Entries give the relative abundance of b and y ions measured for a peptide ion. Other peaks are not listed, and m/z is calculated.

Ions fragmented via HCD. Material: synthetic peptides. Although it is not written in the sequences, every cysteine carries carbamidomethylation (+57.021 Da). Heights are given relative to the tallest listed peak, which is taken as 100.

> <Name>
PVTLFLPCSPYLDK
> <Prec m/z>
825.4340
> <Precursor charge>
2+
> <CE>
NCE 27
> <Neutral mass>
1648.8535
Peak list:
147.113   3% [y1]
197.128   13% [b2]
298.176   20% [b3]
411.260   16% [b4]
558.329   26% [b5]
635.340   8% [y5]
671.413   21% [b6]
722.372   3% [y6]
979.455   100% [y8]
1092.539   27% [y9]
1239.608   31% [y10]
1352.692   9% [y11]
1453.740   21% [y12]

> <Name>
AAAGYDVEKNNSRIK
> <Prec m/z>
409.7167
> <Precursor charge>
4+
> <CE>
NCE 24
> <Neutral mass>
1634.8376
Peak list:
136.074   14% [Y immonium]
143.081   29% [b2]
147.113   1% [y1]
214.119   2% [b3]
260.197   1% [y2]
271.140   1% [b4]
309.190   1% [y5++]
330.189   1% [y8+++]
363.212   2% [y9+++]
366.212   1% [y6++]
401.554   1% [y10+++]
416.298   1% [y3]
430.259   4% [y7++]
455.909   19% [y11+++]
474.916   34% [y12+++]
494.780   9% [y8++]
498.595   100% [y13+++]
503.330   1% [y4]
522.274   15% [y14+++]
544.315   13% [y9++]
549.230   1% [b6]
601.828   36% [y10++]
617.373   1% [y5]
683.360   17% [y11++]
711.870   37% [y12++]
731.416   1% [y6]
747.389   4% [y13++]
859.511   1% [y7]
988.553   1% [y8]

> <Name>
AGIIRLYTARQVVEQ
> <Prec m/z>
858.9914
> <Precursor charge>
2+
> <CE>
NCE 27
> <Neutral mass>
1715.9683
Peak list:
147.076   13% [y1]
242.150   7% [b3]
276.119   8% [y2]
355.234   2% [b4]
375.187   5% [y3]
511.335   10% [b5]
558.338   12% [b10++]
602.314   3% [y5]
622.367   5% [b11++]
624.419   3% [b6]
671.901   7% [b12++]
681.878   3% [y11++]
721.436   10% [b13++]
738.420   2% [y12++]
758.416   4% [y6]
785.957   100% [b14++]
787.482   4% [b7]
794.962   56% [y13++]
823.473   2% [y14++]
829.453   6% [y7]
888.530   3% [b8]
930.500   7% [y8]
959.567   2% [b9]
1093.564   8% [y9]
1115.668   2% [b10]
1206.648   10% [y10]

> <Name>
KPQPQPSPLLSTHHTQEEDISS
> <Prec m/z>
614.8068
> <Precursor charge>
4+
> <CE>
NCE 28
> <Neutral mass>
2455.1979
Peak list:
106.050   28% [y1]
193.082   25% [y2]
226.155   3% [b2]
290.166   3% [b5++]
354.214   6% [b3]
382.208   10% [b7++]
430.735   3% [b8++]
543.819   2% [b10++]
579.325   20% [b5]
593.316   2% [b16+++]
636.331   5% [b17+++]
679.345   7% [b18+++]
717.687   100% [b19+++]
755.382   8% [b20+++]
763.410   8% [b7]
774.918   2% [b14++]
784.392   15% [b21+++]
825.442   3% [b15++]
847.405   3% [y15++]
889.471   3% [b16++]
973.547   3% [b9]
1018.513   3% [b18++]
1076.027   25% [b19++]

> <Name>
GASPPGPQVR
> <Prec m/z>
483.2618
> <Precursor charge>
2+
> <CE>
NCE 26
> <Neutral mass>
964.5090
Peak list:
129.066   2% [b2]
175.119   1% [y1]
216.098   4% [b3]
274.187   1% [y2]
313.151   1% [b4]
327.190   9% [y6++]
375.716   100% [y7++]
419.233   9% [y8++]
467.225   1% [b6]
499.299   2% [y4]
556.320   6% [y5]
653.373   31% [y6]
750.426   13% [y7]
837.458   2% [y8]

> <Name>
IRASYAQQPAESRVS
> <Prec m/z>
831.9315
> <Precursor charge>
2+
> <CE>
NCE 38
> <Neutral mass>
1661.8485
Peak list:
205.118   9% [y2]
270.192   32% [b2]
341.230   7% [b3]
361.219   15% [y3]
395.714   8% [b7++]
428.262   9% [b4]
448.251   98% [y4]
459.743   9% [b8++]
577.294   7% [y5]
591.325   16% [b5]
648.331   7% [y6]
662.362   26% [b6]
729.876   100% [b13++]
745.384   85% [y7]
775.390   14% [y14++]
779.410   14% [b14++]
790.421   48% [b7]
873.442   26% [y8]
918.479   82% [b8]
1001.501   22% [y9]
1072.538   32% [y10]
1086.569   15% [b10]
1215.612   39% [b11]
1235.601   20% [y11]
1302.644   6% [b12]
1322.634   22% [y12]
1393.671   45% [y13]

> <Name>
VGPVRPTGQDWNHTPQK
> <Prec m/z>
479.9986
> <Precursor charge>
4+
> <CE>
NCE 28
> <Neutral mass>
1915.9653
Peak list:
147.113   10% [y1]
157.097   11% [b2]
305.669   1% [y5++]
372.224   13% [y3]
455.730   7% [y7++]
473.272   7% [y4]
522.259   2% [y13+++]
555.281   10% [y14+++]
587.632   41% [y15+++]
605.784   2% [y10++]
606.640   100% [y16+++]
610.331   4% [y5]
724.374   9% [y6]
909.456   2% [y16++]
910.453   2% [y7]

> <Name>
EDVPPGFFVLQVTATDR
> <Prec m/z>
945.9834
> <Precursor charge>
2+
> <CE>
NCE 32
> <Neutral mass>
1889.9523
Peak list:
175.119   5% [y1]
245.077   11% [b2]
563.278   6% [y5]
662.347   6% [y6]
725.888   11% [y13++]
774.414   100% [y14++]
790.405   8% [y7]
903.489   13% [y8]
1002.558   9% [y9]
1149.626   7% [y10]
1353.716   5% [y12]
1450.769   24% [y13]
1547.822   7% [y14]

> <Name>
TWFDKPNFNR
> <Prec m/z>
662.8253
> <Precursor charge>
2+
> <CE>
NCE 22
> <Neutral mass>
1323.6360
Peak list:
175.119   7% [y1]
288.134   73% [b2]
388.214   13% [y6++]
435.203   14% [b3]
519.262   100% [y8++]
550.230   49% [b4]
612.301   15% [y9++]
647.326   92% [y5]
678.325   10% [b5]
775.421   48% [y6]
890.448   26% [y7]
1037.516   58% [y8]

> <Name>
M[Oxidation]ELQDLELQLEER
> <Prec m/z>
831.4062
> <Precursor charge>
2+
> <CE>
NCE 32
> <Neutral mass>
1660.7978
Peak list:
175.119   23% [y1]
277.085   88% [b2]
304.162   31% [y2]
390.169   90% [b3]
433.204   23% [y3]
518.228   9% [b4]
546.288   32% [y4]
633.255   13% [b5]
674.347   38% [y5]
746.339   3% [b6]
787.431   66% [y6]
875.382   5% [b7]
916.473   71% [y7]
988.466   1% [b8]
1029.557   66% [y8]
1144.584   100% [y9]
1229.608   1% [b10]
1272.643   85% [y10]
1385.727   43% [y11]
1514.770   5% [y12]

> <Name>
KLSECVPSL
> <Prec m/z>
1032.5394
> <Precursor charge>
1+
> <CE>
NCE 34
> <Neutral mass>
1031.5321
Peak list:
219.134   5% [y2]
242.186   8% [b2]
316.187   41% [y3]
329.218   9% [b3]
415.255   5% [y4]
458.261   14% [b4]
618.292   31% [b5]
717.360   100% [b6]
814.413   4% [b7]
901.445   4% [b8]